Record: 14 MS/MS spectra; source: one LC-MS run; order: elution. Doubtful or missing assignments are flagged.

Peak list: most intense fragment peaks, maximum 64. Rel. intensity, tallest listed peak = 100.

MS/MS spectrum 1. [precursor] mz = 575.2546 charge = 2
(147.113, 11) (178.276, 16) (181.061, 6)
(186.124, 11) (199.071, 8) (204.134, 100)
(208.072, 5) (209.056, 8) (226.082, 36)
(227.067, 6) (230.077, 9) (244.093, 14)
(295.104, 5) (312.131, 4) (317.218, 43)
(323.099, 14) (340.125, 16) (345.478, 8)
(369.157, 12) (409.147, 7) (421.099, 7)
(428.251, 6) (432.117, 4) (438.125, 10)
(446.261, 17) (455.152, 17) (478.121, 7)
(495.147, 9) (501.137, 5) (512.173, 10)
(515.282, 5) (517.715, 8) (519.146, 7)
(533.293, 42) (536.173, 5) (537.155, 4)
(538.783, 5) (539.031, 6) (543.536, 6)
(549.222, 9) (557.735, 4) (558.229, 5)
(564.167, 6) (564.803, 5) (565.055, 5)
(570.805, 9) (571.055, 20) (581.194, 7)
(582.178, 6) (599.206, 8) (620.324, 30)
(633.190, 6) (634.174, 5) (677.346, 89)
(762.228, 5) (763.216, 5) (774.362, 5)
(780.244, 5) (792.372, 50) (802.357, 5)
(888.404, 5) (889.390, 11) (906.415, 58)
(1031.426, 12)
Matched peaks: y1 (147.113); y2-H2O (186.124); y2 (204.134); b2-H2O (226.082); b2-NH3 (227.067); ND internal (230.077); b2 (244.093); y3 (317.218); b3-H2O (340.125); y4-H2O (428.251); y4 (446.261); b4-H2O (455.152); b5-H2O (512.173); y5-H2O (515.282); y5 (533.293); b6-H2O (599.206); y6 (620.324); y7 (677.346); y8-H2O (774.362); y8 (792.372); y9-H2O (888.404); y9-NH3 (889.390); y9 (906.415)
Putative IDs: {"ENNDGSSEIGK": "99%"}
Explained intensity: 67%
Protein: Claspin (CLSPN, Q9HAW4)
Protein positions: 698-708

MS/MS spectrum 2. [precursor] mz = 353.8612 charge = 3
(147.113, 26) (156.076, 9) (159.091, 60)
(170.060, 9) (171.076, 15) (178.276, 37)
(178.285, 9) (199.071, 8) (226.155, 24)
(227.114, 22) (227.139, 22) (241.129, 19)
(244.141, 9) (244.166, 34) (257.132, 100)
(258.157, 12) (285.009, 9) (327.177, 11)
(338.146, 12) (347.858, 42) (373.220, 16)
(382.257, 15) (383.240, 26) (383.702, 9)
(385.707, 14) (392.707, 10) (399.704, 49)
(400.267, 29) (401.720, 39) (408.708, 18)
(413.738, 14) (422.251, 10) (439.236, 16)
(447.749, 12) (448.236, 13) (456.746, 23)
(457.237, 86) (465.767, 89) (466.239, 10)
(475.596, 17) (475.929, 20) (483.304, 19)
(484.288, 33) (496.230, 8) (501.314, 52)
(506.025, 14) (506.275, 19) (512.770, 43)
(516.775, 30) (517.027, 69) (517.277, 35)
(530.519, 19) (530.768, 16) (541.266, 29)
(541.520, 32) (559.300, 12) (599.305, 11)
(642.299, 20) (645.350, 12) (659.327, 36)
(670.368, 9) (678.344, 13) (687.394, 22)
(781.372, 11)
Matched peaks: y1 (147.113); imm W (159.091); b2-H2O (199.071); y2-H2O (226.155); y2-NH3 (227.139); SR internal (244.141); y2 (244.166); TR internal (258.157); prec-H2O^3+ (347.858); y3-H2O (382.257); y3-NH3 (383.240); b6-H2O^2+ (399.704); y3 (400.267); b6^2+ (408.708); y6-NH3^2+ (413.738); y6^2+ (422.251); b7^2+ (457.237); y7^2+ (465.767); y4-H2O (483.304); y4-NH3 (484.288); y4 (501.314); b5-H2O (642.299); y5-NH3 (670.368); y5 (687.394)
Putative IDs: {"ESRWTRPK": "99%"}
Explained intensity: 46%

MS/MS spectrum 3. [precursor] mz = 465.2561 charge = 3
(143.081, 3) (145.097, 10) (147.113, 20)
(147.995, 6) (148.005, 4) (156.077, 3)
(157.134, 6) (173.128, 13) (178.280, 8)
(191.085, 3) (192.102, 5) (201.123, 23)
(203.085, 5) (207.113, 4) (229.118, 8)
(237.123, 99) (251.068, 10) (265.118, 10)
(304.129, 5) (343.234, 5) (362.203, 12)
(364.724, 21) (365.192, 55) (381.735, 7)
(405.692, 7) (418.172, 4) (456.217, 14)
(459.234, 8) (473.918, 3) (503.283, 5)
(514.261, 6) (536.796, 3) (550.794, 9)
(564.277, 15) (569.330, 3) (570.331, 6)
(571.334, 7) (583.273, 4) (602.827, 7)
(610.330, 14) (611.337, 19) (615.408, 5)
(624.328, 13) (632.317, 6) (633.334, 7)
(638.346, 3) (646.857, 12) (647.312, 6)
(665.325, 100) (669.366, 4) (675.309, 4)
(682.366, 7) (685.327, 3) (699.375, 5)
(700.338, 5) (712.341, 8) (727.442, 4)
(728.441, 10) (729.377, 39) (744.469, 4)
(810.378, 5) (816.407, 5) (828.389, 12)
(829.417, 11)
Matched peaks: a2 (145.097); y1 (147.113); y6^2+ (381.735); b10^2+ (550.794); y10-NH3^2+ (602.827); y10^2+ (611.337); b11^2+ (624.328); y11-NH3^2+ (638.346); y11^2+ (646.857)
Putative IDs: {"TASSREIRQAFK": "90%"}
Explained intensity: 13%

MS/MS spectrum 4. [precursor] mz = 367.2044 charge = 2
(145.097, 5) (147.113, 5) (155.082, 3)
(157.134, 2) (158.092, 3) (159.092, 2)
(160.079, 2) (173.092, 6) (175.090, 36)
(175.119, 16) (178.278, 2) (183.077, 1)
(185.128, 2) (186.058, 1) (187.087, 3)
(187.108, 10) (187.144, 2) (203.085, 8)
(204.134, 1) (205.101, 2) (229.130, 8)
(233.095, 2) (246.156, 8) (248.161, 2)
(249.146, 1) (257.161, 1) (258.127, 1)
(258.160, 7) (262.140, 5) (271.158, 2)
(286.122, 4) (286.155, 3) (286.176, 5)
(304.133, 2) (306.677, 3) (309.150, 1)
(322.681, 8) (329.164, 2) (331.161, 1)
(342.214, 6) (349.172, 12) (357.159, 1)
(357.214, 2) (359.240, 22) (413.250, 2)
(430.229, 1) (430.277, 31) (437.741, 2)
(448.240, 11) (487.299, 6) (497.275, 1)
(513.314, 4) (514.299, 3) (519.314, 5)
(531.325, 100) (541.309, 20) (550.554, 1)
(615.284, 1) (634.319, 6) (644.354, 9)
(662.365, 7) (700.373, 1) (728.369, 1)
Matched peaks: TA-CO internal (145.097); TA-H2O internal (155.082); AL-CO internal (157.134); y1-NH3 (158.092); TA internal (173.092); a2 (175.090); y1 (175.119); AL internal (185.128); b2 (203.085); MT-CO internal (205.101); y2-NH3 (229.130); MT internal (233.095); y2 (246.156); y5-H2O^2+ (257.161); b3-H2O (286.122); TAL internal (286.176); b3 (304.133); y6-H2O^2+ (322.681); y3-NH3 (342.214); b4-H2O (357.159); TALA internal (357.214); y3 (359.240); y4-NH3 (413.250); y4 (430.277); y5-H2O (513.314); y5-NH3 (514.299); y5 (531.325); y6-H2O (644.354); y6 (662.365)
Putative IDs: {"AMTALAR": "99%"}
Explained intensity: 71%

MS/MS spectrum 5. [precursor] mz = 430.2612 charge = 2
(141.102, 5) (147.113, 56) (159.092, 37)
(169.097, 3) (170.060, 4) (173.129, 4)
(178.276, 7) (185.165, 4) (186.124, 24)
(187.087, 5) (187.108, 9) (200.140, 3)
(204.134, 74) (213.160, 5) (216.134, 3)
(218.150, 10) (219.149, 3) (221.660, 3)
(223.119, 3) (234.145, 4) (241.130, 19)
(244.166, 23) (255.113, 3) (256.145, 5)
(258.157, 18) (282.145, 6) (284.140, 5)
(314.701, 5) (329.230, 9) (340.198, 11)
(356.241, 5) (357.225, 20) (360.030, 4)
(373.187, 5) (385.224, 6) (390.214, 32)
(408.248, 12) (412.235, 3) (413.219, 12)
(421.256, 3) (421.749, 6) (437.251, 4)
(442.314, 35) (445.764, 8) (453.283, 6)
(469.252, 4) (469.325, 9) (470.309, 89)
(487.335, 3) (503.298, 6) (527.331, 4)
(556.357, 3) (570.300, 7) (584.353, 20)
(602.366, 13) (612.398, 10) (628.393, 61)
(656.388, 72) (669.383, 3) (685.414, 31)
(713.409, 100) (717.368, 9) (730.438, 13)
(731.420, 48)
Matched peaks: y1 (147.113); imm W (159.092); VI-CO internal (185.165); y2-H2O (186.124); y2-NH3 (187.108); y2 (204.134); VI internal (213.160); b2-NH3 (241.130); b2 (258.157); a3 (329.230); b3-NH3 (340.198); b3 (357.225); y3-NH3 (373.187); y3 (390.214); prec-H2O^2+ (421.256); prec-NH3^2+ (421.749); a4 (442.314); b4-NH3 (453.283); b4 (470.309); y4 (503.298); y5 (602.366); a5 (628.393); b5 (656.388); a6 (685.414); b6 (713.409)
Putative IDs: {"TRVIWGK": "99%"}
Explained intensity: 72%

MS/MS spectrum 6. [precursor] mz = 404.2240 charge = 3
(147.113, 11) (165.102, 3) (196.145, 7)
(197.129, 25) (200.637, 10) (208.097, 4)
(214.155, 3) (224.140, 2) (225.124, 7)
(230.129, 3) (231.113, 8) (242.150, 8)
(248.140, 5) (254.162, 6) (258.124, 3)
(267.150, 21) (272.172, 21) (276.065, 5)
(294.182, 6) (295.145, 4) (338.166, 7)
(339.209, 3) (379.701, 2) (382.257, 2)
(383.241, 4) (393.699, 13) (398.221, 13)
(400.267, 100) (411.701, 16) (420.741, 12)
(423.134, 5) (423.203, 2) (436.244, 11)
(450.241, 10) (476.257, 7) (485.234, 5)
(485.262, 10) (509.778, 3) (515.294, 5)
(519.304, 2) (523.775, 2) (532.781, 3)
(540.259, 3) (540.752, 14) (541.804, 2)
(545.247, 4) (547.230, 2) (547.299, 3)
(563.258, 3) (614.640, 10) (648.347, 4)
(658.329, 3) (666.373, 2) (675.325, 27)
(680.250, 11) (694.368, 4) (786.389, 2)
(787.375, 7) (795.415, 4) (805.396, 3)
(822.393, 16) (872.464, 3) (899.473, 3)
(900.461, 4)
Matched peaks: y1 (147.113); a2 (214.155); b2-H2O (224.140); b2-NH3 (225.124); b2 (242.150); y2 (294.182); y5^2+ (339.209); b6-H2O^2+ (393.699); prec-H2O^3+ (398.221); y6^2+ (420.741); b7-H2O^2+ (450.241); y7-H2O^2+ (476.257); y7^2+ (485.262); b8-H2O^2+ (523.775); b8^2+ (532.781); y8^2+ (541.804); YRNL internal (547.299); EYRN internal (563.258); b6-H2O (786.389); b6-NH3 (787.375); b7-H2O (899.473); b7-NH3 (900.461)
Putative IDs: {"QIEYRNLFK": "99%"}
Explained intensity: 25%
Protein: Deoxynucleoside triphosphate triphosphohydrolase SAMHD1 (SAMHD1, Q9Y3Z3)
Protein positions: 447-455
Probably co-isolated: LQFFC[Carbamidomethyl]DPRK/3 at m/z 404.21, with y3 (400.267); y4 (515.294); y5 (675.325); y6 (822.393)

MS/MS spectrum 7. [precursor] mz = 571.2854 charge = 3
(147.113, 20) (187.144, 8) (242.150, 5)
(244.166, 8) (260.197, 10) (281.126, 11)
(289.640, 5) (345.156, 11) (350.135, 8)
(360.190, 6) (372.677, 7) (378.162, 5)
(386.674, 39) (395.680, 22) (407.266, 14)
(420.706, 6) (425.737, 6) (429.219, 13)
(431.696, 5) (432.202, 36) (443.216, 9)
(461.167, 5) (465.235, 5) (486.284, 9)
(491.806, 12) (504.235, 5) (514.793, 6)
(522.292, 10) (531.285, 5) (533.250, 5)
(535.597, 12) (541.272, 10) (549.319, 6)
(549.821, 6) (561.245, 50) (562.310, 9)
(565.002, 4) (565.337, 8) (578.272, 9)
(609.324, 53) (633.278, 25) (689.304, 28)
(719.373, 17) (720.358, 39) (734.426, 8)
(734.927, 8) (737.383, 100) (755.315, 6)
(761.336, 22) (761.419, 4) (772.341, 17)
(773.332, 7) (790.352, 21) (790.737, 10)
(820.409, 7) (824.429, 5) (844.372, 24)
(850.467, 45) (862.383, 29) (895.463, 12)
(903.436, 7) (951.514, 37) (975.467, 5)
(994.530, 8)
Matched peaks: y1 (147.113); y2 (260.197); y7^2+ (425.737); b7^2+ (431.696); b6 (761.336); y6-H2O (761.419); b7-H2O (844.372); y7 (850.467); b7 (862.383); y8 (951.514)
Putative IDs: {"EC[Carbamidomethyl]VERSTAREYALK": "55%"}

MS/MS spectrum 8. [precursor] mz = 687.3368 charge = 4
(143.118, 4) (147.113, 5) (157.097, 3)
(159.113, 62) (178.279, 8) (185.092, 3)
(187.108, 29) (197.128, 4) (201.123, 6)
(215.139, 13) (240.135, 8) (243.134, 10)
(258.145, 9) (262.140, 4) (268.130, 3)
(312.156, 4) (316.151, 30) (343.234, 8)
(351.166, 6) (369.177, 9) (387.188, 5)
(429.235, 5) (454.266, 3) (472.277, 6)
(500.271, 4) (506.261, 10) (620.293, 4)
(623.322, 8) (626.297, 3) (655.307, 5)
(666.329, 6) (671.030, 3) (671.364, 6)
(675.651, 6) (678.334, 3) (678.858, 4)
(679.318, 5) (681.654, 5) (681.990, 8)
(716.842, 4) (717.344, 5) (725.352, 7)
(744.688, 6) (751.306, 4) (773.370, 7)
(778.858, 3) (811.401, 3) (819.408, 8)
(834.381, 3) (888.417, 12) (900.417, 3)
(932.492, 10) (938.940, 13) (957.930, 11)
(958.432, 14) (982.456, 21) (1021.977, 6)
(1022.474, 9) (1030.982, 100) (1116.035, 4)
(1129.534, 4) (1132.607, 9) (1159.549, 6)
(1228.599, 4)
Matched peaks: y1 (147.113); PS-CO internal (157.097); a2 (159.113); PS internal (185.092); b2 (187.108); LS internal (201.123); EL-CO internal (215.139); LSG-H2O internal (240.135); EL internal (243.134); LSG internal (258.145); y2 (262.140); b3 (316.151); ELSG internal (387.188); b4 (429.235); y4 (506.261); y16^3+ (626.297); y17^3+ (655.307); y12^2+ (716.842); y12^2+ 13C (717.344); y19^3+ (725.352); y21^3+ (773.370); y7 (834.381); y15^2+ (888.417); y16^2+ (938.940); y17^2+ (982.456); y18-H2O^2+ (1021.977); y18-NH3^2+ (1022.474); y18^2+ (1030.982); y20^2+ (1116.035); y21^2+ (1159.549)
Putative IDs: {"SVELSGLPSTSQQHFARSPAC[Carbamidomethyl]PFDK": "99%"}
Explained intensity: 67%
Protein: Transcription regulator protein BACH2 (BACH2, Q9BYV9)
Protein positions: 350-374

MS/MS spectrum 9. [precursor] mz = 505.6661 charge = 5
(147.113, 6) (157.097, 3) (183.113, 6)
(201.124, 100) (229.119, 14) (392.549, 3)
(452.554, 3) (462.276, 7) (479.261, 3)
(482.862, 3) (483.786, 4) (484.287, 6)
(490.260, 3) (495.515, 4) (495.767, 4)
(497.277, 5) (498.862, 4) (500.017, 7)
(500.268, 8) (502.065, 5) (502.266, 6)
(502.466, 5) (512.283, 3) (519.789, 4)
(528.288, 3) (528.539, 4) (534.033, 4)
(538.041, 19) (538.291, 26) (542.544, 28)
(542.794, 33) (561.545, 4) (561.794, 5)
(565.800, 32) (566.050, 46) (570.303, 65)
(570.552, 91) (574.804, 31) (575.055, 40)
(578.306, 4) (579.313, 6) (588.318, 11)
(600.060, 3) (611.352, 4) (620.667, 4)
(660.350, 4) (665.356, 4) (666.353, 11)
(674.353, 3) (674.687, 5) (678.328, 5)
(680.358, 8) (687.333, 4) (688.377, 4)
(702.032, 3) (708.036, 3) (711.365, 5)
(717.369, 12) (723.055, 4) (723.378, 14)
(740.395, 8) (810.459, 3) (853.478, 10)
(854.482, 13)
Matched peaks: y1 (147.113); a2 (201.124); b2 (229.119); y9^3+ (392.549); y7^2+ (462.276); LHDL internal (479.261); prec-H2O^5+ (502.065); prec-NH3^5+ (502.266); prec-NH3^5+ 13C (502.466); y8^2+ (519.789); y9-H2O^2+ (579.313); y9^2+ (588.318); y15^3+ (620.667); y16^3+ (666.353); y11^2+ (688.377); y18^3+ (723.055); y6 (810.459)
Putative IDs: {"DLEGLHRAEQSLHDLQERLHK": "99%"}
Explained intensity: 25%

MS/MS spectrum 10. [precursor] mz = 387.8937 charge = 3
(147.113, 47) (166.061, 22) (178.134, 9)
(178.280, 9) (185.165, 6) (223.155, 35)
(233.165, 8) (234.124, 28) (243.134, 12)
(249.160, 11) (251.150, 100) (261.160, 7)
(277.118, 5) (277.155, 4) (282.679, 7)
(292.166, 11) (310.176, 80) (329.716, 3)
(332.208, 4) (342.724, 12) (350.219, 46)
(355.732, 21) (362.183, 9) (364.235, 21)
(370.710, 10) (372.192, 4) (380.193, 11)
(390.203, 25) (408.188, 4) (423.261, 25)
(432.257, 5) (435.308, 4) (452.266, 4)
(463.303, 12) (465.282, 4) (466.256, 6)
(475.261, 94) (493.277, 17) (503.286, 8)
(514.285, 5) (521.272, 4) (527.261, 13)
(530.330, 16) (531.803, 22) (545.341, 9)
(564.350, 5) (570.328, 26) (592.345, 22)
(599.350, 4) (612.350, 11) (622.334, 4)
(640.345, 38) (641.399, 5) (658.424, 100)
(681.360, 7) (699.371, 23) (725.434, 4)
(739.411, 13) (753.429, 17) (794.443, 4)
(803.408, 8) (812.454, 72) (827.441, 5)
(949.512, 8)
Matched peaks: y1 (147.113); a2 (185.165); LH-CO internal (223.155); FL-CO internal (233.165); LE internal (243.134); LH internal (251.150); FL internal (261.160); EF internal (277.118); y4-NH3^2+ (277.155); y2-H2O (292.166); y2 (310.176); b3-H2O (332.208); b3 (350.219); HLE-H2O internal (362.183); LHL internal (364.235); LEF-H2O internal (372.192); HLE internal (380.193); LEF internal (390.203); y3 (423.261); a4 (435.308); b4 (463.303); y7-H2O^2+ (466.256); y7^2+ (475.261); LHLE internal (493.277); LEFL internal (503.286); HLEF internal (527.261); y8^2+ (531.803); a5 (564.350); y4 (570.328); b5 (592.345); y5-H2O (681.360); y5 (699.371); b6 (739.411); y6-H2O (794.443); y6 (812.454); y7 (949.512)
Putative IDs: {"VLHLEFLYK": "99%"}
Explained intensity: 68%

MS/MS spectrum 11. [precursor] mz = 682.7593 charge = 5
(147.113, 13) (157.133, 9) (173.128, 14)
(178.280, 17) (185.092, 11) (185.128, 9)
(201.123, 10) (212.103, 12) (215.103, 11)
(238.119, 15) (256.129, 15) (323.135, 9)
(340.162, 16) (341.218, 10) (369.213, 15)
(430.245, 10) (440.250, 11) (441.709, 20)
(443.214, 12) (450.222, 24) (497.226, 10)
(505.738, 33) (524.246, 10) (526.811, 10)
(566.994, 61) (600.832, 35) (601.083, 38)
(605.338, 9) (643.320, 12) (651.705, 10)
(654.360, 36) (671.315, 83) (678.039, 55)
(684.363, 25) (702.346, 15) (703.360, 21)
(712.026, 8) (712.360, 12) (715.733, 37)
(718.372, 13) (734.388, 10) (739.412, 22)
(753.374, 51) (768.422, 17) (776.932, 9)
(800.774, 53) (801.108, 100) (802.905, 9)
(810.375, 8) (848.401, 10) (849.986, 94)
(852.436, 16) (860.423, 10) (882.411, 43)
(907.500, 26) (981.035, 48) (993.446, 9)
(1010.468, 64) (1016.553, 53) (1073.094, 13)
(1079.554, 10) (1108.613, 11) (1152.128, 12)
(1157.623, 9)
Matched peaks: y1 (147.113); AL-CO internal (157.133); a2 (173.128); PS internal (185.092); AL internal (185.128); b2 (201.123); PN internal (212.103); PSA-H2O internal (238.119); PSA internal (256.129); PNQ internal (340.162); PSAL internal (369.213); PSALA internal (440.250); b8^2+ (441.709); b9-NH3^2+ (497.226); b9^2+ (505.738); b5 (524.246); y16^3+ (566.994); y17^3+ (605.338); a6 (643.320); y18^3+ (654.360); b6 (671.315); y19^3+ (678.039); y20^3+ (715.733); y21^3+ (739.412); y22^3+ (768.422); y23^3+ (800.774); y23^3+ 13C (801.108); y16^2+ (849.986); b8 (882.411); y17^2+ (907.500); y18^2+ (981.035); b9-NH3 (993.446); b9 (1010.468); y19^2+ (1016.553); y20^2+ (1073.094); y21^2+ (1108.613); y22^2+ (1152.128)
Putative IDs: {"TVEHGFPNQPSALAFDPELRIMAIGTRSGAVK": "90%"}
Explained intensity: 72%

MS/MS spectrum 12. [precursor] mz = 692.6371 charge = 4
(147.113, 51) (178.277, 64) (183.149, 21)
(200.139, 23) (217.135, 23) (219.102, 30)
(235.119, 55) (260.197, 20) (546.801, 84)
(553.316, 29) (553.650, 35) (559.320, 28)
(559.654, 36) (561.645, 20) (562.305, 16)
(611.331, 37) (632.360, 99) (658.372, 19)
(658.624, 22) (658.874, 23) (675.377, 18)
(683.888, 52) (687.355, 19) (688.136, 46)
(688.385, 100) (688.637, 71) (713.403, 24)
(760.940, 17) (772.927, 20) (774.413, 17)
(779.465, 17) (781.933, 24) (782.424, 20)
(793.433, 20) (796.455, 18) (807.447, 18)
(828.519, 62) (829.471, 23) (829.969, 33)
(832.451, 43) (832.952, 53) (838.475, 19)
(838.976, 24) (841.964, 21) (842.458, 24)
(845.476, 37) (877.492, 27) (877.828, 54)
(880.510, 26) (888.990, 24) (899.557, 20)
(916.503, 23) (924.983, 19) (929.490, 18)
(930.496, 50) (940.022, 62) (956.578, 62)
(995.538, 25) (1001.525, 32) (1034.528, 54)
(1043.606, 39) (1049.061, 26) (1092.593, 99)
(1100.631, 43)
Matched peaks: y1 (147.113); b2 (235.119); y2 (260.197); y10^2+ (546.801); b14^3+ (559.320); b14^3+ 13C (559.654); y23^4+ (658.372); y23^4+ 13C (658.624); y12-NH3^2+ (658.874); prec-H2O^4+ (688.136); prec-NH3^4+ (688.385); prec-NH3^4+ 13C (688.637); b13-H2O^2+ (772.927); y7 (779.465); b13^2+ (781.933); b14-H2O^2+ (829.471); b14-NH3^2+ (829.969); b14^2+ (838.475); b14^2+ 13C (838.976); b7 (842.458); y23^3+ (877.492); y23^3+ 13C (877.828); y8 (880.510); y9 (995.538); y10 (1092.593)
Putative IDs: {"HPFFLSLGERIHKLPDTTSIFALK": "90%"}
Explained intensity: 43%

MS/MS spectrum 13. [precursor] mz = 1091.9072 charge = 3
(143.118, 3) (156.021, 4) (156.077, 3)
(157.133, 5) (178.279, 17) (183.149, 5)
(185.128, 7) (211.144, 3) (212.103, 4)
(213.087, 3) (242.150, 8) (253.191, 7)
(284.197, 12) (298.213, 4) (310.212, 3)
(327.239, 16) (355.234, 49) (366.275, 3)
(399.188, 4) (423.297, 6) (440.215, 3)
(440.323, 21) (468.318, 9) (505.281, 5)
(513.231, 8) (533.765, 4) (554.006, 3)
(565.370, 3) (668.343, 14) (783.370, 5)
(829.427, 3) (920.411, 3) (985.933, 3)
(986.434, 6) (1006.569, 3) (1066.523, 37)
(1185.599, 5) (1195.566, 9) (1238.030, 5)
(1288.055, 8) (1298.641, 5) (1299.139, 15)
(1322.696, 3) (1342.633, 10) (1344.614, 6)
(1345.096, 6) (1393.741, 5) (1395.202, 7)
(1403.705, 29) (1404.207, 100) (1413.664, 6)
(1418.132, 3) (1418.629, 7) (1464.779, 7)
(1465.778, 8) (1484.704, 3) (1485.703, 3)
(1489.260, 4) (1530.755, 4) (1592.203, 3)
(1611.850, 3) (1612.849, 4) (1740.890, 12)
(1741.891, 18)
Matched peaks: a2 (157.133); b2 (185.128); ALG internal (242.150); LGI internal (284.197); b3 (298.213); y3-H2O (327.239); b4 (355.234); PSVD internal (399.188); a5 (440.323); b5 (468.318); y4 (505.281); y9^2+ (533.765); b6 (565.370); y5 (668.343); y6 (783.370); y9 (1066.523); y22^2+ (1185.599); y10 (1195.566); y24^2+ (1298.641); y24^2+ 13C (1299.139); y11 (1342.633); y26-NH3^2+ (1395.202); y26^2+ (1403.705); y12 (1413.664); y13 (1484.704); y13 13C (1485.703)
Putative IDs: {"LALGIPLPELRNSVTGGTAAFEPSVDYC[Carbamidomethyl]VVK": "99%"}
Explained intensity: 49%
Protein: Multifunctional protein CAD (CAD, P27708)
Protein positions: 709-739

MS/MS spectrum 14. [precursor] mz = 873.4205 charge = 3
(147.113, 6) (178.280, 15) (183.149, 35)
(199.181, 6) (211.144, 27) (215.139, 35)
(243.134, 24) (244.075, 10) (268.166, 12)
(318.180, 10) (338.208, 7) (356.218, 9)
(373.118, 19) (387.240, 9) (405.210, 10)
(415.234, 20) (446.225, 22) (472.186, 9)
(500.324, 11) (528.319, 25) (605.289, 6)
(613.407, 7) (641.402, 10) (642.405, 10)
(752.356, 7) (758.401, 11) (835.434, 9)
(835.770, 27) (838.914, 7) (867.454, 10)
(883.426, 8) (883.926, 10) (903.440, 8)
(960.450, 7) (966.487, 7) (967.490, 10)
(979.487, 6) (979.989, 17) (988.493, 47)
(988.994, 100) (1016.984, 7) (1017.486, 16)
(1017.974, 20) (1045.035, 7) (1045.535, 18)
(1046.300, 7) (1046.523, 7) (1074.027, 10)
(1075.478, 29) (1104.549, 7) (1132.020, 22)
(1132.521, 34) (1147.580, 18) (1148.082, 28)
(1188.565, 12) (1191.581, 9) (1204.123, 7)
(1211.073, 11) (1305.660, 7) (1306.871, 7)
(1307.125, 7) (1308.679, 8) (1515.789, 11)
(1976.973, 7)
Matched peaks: y1 (147.113); a2 (215.139); b2 (243.134); b3-H2O (338.208); b3 (356.218); y4 (446.225); y12^2+ (758.401); y15^2+ (960.450); y16^2+ (1017.974); y17^2+ (1075.478); y18^2+ (1132.020); y18^2+ 13C (1132.521); y19^2+ (1188.565); y10 (1305.660); y12 (1515.789)
Putative IDs: {"EIILDDDEC[Carbamidomethyl]PLQIFREWPSDK": "90%"}
Explained intensity: 27%
Probably co-isolated: IPIGFIPLGETSSLSHTLFAESGNK/3 at m/z 872.46, with b2 (211.144); y3 (318.180); y4 (405.210); b5 (528.319); y6 (605.289); b6 (641.402); y7 (752.356); y9 (966.487)

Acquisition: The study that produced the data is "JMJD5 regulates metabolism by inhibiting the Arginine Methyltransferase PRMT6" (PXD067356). The study's record names Homo sapiens and Mus musculus. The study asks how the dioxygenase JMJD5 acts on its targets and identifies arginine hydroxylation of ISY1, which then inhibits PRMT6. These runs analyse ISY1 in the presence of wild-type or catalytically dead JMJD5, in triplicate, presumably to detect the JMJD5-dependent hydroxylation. Conditions of this sample: genotype: JMJD5 catalytically dead mutant. The proteins underwent trypsin digestion. The measurements used Orbitrap Fusion Lumos as the mass spectrometer and HCD for fragmentation.